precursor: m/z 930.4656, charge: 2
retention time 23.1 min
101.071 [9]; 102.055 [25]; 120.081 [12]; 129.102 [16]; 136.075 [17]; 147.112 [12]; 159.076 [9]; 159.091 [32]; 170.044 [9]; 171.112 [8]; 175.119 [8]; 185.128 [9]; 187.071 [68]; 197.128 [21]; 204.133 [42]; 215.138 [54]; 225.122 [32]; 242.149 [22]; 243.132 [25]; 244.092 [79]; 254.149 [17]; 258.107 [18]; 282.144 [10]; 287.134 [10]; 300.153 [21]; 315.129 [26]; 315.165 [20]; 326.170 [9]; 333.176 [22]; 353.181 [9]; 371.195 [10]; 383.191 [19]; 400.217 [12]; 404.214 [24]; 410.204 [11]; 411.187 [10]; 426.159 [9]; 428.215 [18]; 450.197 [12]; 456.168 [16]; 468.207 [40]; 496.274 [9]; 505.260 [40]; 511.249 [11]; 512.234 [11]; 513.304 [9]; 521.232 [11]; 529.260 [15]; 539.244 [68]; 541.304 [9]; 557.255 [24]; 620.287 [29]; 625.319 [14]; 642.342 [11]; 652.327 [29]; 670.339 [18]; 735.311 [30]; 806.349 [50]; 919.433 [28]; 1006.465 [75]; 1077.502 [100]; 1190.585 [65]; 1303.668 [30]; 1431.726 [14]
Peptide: ELGEGALLASLADDTAEGK
Estimated confidence: very strong
Formula: C78H130N20O32; Precursor mass error: +0.3 ppm; Matched intensity: 78%
Annotation:
a1: 102.055
y1-H2O: 129.102
y1: 147.112
int AS: 159.076
int LG: 171.112
int AL: 185.128
int GE: 187.071
y2: 204.133
a2: 215.138
b2-H2O: 225.122
int GAL: 242.149
b2: 243.132
int GEG: 244.092
int EGA: 258.107
b3-H2O: 282.144
b3: 300.153
int GEGA: 315.129
y3-H2O: 315.165
y3: 333.176
y4: 404.214
b4-H2O: 411.187
b5-H2O: 468.207
y5: 505.260
a6: 529.260
b6-H2O: 539.244
b6: 557.255
y6: 620.287
a7: 642.342
b7-H2O: 652.327
b7: 670.339
y7: 735.311
y8: 806.349
y9: 919.433
y10: 1006.465
y11: 1077.502
y12: 1190.585
y13: 1303.668
y15: 1431.726

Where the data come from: Digestion was done with trypsin. Instrument = Q Exactive HF; fragmentation = HCD.